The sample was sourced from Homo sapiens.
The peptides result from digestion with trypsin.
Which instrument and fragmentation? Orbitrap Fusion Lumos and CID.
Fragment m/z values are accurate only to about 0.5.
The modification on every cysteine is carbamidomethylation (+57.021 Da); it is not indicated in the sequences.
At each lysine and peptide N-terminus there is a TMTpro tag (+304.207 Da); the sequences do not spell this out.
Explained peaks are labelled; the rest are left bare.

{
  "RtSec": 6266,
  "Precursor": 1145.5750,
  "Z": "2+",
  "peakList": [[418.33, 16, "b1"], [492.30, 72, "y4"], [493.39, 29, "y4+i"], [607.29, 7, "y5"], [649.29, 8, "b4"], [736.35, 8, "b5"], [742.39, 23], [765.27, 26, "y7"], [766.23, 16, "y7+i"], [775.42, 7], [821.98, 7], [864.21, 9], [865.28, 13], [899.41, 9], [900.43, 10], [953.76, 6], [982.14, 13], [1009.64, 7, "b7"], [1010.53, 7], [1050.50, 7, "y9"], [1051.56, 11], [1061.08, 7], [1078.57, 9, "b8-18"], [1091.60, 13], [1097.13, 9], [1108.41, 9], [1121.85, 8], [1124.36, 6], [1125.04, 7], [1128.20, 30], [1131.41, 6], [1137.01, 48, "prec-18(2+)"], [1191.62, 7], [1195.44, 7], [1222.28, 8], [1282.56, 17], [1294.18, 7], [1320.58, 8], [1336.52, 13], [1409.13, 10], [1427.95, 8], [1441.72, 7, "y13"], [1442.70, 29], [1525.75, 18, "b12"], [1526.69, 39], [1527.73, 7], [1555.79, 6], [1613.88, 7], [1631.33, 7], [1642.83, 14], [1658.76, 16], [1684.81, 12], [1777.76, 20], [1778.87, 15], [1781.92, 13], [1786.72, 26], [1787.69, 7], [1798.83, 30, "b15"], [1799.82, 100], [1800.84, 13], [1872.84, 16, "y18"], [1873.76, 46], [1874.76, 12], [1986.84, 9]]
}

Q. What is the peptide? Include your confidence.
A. LSGSSLCSGSWVSADGFLR, probability 99%

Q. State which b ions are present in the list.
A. b1, b4, b5, b7, b12 and b15.

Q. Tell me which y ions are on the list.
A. y4, y5, y7, y9, y13 and y18.

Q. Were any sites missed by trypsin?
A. Zero.

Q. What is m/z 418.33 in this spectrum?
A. The annotation at m/z 418.33 is b1, which stands for the first residue (L), charge 1+.